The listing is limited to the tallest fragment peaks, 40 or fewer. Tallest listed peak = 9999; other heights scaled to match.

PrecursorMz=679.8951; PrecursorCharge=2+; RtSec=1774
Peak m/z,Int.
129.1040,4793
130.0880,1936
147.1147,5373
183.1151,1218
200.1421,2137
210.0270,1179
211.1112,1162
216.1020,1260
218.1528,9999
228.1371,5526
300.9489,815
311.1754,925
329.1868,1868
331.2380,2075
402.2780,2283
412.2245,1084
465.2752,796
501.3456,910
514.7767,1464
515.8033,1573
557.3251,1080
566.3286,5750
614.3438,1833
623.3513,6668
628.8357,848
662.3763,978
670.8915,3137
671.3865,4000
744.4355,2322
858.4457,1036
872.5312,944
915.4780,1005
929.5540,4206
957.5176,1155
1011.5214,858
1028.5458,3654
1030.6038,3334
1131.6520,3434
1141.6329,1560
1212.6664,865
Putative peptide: INTTGKNEVAIAK (confidence 0.99)
PTMs: none | Elemental formula: C58H103N17O20 | Matched intensity: 94% | Backbone bonds with an ion: 11 of 12 | Protein match: ArgE/DapE family deacylase (KII88_01210, A0AB35FXL8) | Location: 14-26 | Precursor neutral mass: 1357.776 Da | Stretches of unproven order: N7-E8
Fragment annotation: 129.1040 y1-18 | 130.0880 y1-17 | 147.1147 y1 | 200.1421 a2 | 211.1112 b2-17 | 216.1020 internal NT | 218.1528 y2 | 228.1371 b2 | 311.1754 b3-18 | 329.1868 b3 | 331.2380 y3 | 402.2780 y4 | 412.2245 b4-18 | 465.2752 y9^2 | 501.3456 y5 | 514.7767 b10^2 | 515.8033 y10^2 | 557.3251 y11-18^2 | 566.3286 y11^2 | 614.3438 y12-18^2 | 623.3513 y12^2 | 670.8915 p-18^2 | 671.3865 p-17^2 | 744.4355 y7 | 858.4457 b8 | 872.5312 y8 | 929.5540 y9 | 957.5176 b9 | 1011.5214 b10-17 | 1028.5458 b10 | 1030.6038 y10 | 1131.6520 y11 | 1141.6329 b11 | 1212.6664 b12

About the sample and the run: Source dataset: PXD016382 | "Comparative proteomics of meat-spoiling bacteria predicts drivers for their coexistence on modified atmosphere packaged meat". Proteolysis: trypsin. Instrument: Q Exactive HF-X; fragmentation: HCD.